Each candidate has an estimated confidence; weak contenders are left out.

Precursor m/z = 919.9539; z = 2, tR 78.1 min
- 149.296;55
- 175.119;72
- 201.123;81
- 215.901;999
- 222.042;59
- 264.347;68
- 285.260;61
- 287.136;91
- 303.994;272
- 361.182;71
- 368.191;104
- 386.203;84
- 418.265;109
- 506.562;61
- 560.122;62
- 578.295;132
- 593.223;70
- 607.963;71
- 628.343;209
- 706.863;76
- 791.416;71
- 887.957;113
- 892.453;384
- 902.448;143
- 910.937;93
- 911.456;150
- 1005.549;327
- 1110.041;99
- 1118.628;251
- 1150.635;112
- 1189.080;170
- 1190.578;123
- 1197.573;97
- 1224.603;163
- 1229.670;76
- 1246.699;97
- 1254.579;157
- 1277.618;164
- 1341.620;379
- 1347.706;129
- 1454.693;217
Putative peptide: GTGEM[Oxidation]TQLLNSLC[Carbamidomethyl]TAVK
Reliability: high
Modified residues: oxidation on M5 and carbamidomethylation on C13 | Formula: C75H131N21O28S2 | Calculated mass: 1837.8914 Da | Mass error: +1.0 ppm | Bonds covered: 7 of 16 | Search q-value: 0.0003 | Measured neutral mass: 1837.893 Da
Interpreted peaks: y(8) = 892.453, y(9) = 1005.549, y(10) = 1118.628, parent-NH3++ = 911.456, y(5) = 578.295, y(12) = 1347.706, parent-CH4SO++ = 887.957, y(4) = 418.265, y(11) = 1246.699, parent-H2O++ = 910.937, y(11)-NH3 = 1229.670, b(6) = 593.223

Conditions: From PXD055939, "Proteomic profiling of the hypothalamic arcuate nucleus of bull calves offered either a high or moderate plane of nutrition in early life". In terms of species, the sample is from Bos taurus. Proteolysis was carried out with trypsin. MS/MS on Q Exactive HF, fragmentation by HCD.